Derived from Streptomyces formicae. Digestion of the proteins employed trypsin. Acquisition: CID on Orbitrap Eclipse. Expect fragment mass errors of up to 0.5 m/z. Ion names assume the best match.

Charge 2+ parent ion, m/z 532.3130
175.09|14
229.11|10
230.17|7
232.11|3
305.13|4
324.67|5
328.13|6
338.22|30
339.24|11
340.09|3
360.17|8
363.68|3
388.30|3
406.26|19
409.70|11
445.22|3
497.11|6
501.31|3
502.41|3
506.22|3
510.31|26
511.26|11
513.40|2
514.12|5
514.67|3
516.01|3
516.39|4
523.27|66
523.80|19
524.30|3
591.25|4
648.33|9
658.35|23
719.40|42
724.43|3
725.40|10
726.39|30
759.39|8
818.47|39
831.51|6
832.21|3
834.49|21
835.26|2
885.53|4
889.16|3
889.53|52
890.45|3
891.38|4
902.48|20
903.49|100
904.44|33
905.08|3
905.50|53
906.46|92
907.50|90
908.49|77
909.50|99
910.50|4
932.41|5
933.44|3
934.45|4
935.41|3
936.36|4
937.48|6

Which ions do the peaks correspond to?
[(175.09, "y1"), (658.35, "y7"), (406.26, "b1"), (591.25, "b3"), (648.33, "b4"), (719.40, "b5"), (818.47, "b6"), (889.53, "b7"), (229.11, "y2-NH3"), (328.13, "y3-NH3"), (516.39, "b2-H2O"), (506.22, "a2"), (523.27, "precursor-H2O^2"), (890.45, "b7+i")]

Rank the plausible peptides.
1. (tmtpro)-TQGGAVAR - 0.99